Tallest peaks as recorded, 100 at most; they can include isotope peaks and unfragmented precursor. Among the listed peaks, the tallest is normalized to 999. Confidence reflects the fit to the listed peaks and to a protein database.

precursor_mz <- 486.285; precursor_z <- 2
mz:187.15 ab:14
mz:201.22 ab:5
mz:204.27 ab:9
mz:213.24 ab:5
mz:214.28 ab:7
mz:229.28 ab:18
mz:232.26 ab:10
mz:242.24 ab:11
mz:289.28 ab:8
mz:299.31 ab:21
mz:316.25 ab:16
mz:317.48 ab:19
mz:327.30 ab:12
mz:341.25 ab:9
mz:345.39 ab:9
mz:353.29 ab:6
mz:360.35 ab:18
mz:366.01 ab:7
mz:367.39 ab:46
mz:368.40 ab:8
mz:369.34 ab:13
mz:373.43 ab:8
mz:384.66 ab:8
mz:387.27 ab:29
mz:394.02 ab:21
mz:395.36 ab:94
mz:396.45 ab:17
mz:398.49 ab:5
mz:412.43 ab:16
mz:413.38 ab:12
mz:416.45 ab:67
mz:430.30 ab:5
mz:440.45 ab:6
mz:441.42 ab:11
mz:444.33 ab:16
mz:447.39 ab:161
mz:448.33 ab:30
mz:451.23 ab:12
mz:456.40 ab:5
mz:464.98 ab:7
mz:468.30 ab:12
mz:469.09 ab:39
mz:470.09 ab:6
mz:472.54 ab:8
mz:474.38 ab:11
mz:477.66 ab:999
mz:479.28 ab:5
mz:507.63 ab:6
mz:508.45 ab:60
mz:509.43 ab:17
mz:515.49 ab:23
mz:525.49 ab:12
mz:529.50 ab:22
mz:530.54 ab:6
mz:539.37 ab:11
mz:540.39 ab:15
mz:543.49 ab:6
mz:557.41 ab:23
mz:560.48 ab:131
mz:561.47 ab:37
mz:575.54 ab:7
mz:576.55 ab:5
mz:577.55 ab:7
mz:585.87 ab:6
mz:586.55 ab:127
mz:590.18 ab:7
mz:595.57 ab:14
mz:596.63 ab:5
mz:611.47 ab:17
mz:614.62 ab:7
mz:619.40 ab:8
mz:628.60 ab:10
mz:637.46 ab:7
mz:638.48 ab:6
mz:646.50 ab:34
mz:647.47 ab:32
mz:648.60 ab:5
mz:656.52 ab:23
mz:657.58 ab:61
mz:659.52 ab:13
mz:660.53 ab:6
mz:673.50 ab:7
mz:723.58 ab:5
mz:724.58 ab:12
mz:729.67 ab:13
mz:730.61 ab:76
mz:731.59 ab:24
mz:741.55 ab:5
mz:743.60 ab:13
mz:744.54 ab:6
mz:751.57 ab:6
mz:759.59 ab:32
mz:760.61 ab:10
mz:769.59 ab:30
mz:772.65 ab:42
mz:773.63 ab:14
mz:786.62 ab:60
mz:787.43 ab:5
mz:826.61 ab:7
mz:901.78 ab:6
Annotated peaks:
y4 447.39
y5 560.48
y7 730.61
b3 299.31
y6-NH3 656.52
b4-NH3 395.36
b5-NH3 508.45
a8 769.59
p-H2O(2+) 477.66
b4-NH3 M+1 396.45
y4 M+1 448.33
b5-NH3 M+1 509.43
y5 M+1 561.47
y7 M+1 731.59
Rank 1: QLGLISANR
Chance of being right: 99%
Could also be: -
Modified residues: none; Matched intensity: 57%; Cleavages seen: 4 of 8; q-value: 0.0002; Neutral mass: 970.555 Da

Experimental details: Sample species: Selaginella moellendorffii. Experimental condition: run type: fraction series; material: green tissue; extract: native protein extract, size exclusion chromatography; fraction: SEC fraction 20. Enzyme: trypsin. Data were collected on Orbitrap Fusion Lumos. Expect fragment mass errors of up to 0.5 m/z.